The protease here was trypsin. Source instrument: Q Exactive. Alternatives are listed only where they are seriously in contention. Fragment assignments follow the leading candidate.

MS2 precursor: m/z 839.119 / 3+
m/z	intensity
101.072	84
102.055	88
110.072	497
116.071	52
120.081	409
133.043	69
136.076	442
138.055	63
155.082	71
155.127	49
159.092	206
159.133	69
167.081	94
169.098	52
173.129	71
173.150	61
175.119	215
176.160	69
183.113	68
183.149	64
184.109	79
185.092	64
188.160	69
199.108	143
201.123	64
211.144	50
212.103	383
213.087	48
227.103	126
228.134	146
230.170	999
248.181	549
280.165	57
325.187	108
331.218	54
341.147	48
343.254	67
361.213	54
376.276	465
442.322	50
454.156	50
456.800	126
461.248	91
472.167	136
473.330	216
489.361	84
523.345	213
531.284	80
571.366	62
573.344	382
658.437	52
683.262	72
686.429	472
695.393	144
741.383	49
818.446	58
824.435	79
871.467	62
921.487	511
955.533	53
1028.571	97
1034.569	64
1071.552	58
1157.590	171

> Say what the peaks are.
{"376.276": "y1", "523.345": "y2", "695.393": "y4", "824.435": "y5", "921.487": "y6", "461.248": "y6++", "1034.569": "y7", "331.218": "b1", "573.344": "b3", "686.429": "b4", "955.533": "b7", "1157.590": "b9", "658.437": "a4", "325.187": "int PNI", "472.167": "int PGN(+0.98)SD", "102.055": "immonium E", "120.081": "immonium F", "230.170": "whole tag"}

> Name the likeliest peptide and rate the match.
(+229.16)-TLEIPGN(+0.98)SDPNIIPEGDFK(+229.16)
Certainty: 95%
Alternatives: -

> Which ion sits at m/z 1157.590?
The ion at m/z 1157.590 is b9, corresponding to the first 9 residues (TLEIPGNSD), charge 1+.

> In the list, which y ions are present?
y1, y2, y4, y5, y6 and y7.